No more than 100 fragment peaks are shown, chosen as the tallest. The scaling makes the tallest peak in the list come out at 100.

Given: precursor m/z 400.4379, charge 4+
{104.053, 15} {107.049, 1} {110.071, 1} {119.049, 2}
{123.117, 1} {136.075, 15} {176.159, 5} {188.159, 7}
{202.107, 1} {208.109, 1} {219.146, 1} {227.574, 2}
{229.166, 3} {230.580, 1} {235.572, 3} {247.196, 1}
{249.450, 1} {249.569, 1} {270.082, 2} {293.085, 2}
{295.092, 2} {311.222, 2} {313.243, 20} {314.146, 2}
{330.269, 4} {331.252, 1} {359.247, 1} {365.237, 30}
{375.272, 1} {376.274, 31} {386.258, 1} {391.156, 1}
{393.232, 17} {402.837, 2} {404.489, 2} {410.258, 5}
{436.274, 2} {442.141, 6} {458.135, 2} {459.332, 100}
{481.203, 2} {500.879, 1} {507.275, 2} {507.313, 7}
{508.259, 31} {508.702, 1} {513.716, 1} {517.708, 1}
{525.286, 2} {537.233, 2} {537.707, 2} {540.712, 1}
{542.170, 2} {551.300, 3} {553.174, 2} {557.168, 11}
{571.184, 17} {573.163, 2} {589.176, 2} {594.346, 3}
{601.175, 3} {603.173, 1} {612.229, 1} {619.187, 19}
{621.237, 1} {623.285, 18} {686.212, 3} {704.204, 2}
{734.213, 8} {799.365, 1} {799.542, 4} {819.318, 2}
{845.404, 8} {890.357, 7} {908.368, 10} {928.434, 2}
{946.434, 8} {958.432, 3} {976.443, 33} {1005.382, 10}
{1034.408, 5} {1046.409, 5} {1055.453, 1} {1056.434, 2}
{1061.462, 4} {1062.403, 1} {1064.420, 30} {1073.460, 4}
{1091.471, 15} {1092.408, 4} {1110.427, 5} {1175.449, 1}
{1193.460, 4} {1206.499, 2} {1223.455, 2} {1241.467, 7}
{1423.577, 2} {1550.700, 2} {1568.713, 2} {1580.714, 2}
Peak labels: nothing assigned
Candidate: no confident match

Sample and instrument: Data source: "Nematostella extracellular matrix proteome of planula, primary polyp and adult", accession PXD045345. Derived from Nematostella vectensis. Sample details: material: decellularized mesoglea (extracellular matrix). The digestion used trypsin. Measured on Q Exactive.